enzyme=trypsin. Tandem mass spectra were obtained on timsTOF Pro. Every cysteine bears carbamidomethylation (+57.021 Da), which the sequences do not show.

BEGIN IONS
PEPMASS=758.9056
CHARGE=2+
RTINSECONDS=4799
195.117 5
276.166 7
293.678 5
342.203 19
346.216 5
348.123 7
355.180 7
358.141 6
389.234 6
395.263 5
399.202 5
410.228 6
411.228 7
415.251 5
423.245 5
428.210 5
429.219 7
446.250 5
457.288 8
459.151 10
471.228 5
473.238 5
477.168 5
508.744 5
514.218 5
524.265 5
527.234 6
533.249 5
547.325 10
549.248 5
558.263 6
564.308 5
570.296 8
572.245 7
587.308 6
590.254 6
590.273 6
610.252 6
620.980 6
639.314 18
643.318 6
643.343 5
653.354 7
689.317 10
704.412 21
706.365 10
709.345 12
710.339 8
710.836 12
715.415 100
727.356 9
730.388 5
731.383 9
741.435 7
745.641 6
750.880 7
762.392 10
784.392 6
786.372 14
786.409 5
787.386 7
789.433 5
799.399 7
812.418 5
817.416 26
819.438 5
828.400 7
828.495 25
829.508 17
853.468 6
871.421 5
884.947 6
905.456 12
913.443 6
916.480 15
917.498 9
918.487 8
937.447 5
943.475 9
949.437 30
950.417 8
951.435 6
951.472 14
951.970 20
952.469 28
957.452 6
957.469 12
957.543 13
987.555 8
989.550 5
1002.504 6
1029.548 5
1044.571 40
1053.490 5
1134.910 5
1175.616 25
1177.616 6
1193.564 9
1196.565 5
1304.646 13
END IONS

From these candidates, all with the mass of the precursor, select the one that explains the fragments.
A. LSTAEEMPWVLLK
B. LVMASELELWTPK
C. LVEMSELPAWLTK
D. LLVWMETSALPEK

Final answer: C, LVEMSELPAWLTK.

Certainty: 0.99
Peak annotations:
* 342.203 = b3
* 348.123 = internal EMS
* 473.238 = b4
* 477.168 = internal EMSE
* 547.325 = y4
* 689.317 = b6
* 715.415 = y6
* 784.392 = b7-H2O
* 828.495 = y7
* 952.469 = b9-H2O
* 957.543 = y8
* 1044.571 = y9
* 1175.616 = y10
* 1304.646 = y11